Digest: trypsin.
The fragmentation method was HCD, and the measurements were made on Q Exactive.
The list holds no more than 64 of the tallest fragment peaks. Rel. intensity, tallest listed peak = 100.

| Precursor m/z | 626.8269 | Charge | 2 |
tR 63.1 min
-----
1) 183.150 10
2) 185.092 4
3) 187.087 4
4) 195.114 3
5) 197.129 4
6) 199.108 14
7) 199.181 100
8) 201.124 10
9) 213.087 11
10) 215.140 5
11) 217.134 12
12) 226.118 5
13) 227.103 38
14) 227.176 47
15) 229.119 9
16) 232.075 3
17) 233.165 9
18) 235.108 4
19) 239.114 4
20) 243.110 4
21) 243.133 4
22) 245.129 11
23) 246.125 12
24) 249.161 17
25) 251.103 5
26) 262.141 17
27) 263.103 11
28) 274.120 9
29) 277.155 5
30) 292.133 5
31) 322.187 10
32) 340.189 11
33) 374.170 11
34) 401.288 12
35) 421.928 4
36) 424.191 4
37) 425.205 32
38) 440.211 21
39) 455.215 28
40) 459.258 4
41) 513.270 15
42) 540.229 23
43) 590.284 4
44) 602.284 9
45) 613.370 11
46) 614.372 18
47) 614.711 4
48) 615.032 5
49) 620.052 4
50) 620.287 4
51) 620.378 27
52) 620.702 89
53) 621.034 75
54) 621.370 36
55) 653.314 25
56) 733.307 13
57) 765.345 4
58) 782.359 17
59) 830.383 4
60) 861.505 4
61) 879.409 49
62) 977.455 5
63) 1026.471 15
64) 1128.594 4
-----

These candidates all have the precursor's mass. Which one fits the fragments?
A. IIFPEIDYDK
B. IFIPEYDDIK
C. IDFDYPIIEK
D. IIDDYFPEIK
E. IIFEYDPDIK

(A)
In terms of matched b and y ions, the counts are 9 for A, 4 for B, 1 for C, 3 for D and 4 for E.

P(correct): 99%
Explained peaks: 199.181 = a2 | 227.176 = b2 | 262.141 = y2 | 340.189 = int. PEI | 374.170 = int. FPE | 425.205 = y3 | 440.211 = y7++ | 455.215 = int. PEID | 540.229 = y4 | 653.314 = y5 | 733.307 = int. PEIDYD | 782.359 = y6 | 879.409 = y7 | 1026.471 = y8